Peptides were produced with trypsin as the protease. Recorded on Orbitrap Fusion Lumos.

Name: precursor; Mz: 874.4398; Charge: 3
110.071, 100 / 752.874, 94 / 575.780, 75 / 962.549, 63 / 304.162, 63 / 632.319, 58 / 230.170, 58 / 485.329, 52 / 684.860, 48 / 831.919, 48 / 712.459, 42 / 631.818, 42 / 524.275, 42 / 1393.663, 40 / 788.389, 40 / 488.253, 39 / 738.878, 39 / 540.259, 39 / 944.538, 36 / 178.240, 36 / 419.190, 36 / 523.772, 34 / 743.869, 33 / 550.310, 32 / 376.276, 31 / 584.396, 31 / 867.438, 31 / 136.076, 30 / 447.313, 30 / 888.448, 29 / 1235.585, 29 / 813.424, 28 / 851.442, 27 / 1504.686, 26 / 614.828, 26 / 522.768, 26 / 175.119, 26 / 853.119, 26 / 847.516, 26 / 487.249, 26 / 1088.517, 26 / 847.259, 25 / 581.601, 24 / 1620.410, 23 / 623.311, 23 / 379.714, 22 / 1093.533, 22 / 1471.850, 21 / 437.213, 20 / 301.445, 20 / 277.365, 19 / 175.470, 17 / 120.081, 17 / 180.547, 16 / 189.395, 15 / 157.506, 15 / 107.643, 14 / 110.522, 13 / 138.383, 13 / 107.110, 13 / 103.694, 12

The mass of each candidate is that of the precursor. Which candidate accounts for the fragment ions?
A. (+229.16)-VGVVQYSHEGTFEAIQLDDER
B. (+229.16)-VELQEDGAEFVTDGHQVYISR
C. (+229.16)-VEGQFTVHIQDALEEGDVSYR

Answer: A, (+229.16)-VGVVQYSHEGTFEAIQLDDER. Per candidate, the matched b and y ions number 15 for A, 1 for B and 2 for C.

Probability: 0.99
Fragment assignments:
| m/z | ion |
|---|---|
| 175.119 | y(1) |
| 304.162 | y(2) |
| 419.190 | y(3) |
| 888.448 | y(7) |
| 1088.517 | y(9) |
| 1235.585 | y(10) |
| 1393.663 | y(12) |
| 485.329 | b(3) |
| 584.396 | b(4) |
| 712.459 | b(5) |
| 962.549 | b(7) |
| 550.310 | b(8) 2+ |
| 614.828 | b(9) 2+ |
| 831.919 | b(13) 2+ |
| 867.438 | b(14) 2+ |
| 1504.686 | y(13)-H2O |
| 944.538 | b(7)-H2O |
| 684.860 | b(11)-H2O 2+ |
| 110.071 | immonium H |
| 120.081 | immonium F |
| 136.076 | immonium Y |
| 230.170 | whole tag |